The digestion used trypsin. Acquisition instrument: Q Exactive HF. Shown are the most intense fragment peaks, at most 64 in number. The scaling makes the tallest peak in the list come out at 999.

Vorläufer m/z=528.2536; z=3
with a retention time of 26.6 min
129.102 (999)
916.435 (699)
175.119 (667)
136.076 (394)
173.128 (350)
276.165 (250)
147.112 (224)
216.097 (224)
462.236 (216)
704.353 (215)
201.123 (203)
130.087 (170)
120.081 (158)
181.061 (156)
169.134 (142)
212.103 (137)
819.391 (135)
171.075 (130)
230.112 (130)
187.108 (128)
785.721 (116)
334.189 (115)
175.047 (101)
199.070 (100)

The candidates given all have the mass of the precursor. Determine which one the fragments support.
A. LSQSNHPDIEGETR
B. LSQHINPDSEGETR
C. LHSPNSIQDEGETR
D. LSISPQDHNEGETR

A
Matched b and y fragment ions: 7 for A, 4 for B, 3 for C and 4 for D.

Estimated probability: 0.99
Peak identities: 173.13 = a(2)+, 175.12 = y(1)+, 201.12 = b(2)+, 216.10 = int SQ, 276.17 = y(2)+, 462.24 = y(4)+, 704.35 = y(6)+, 819.39 = y(7)+, 916.44 = y(8)+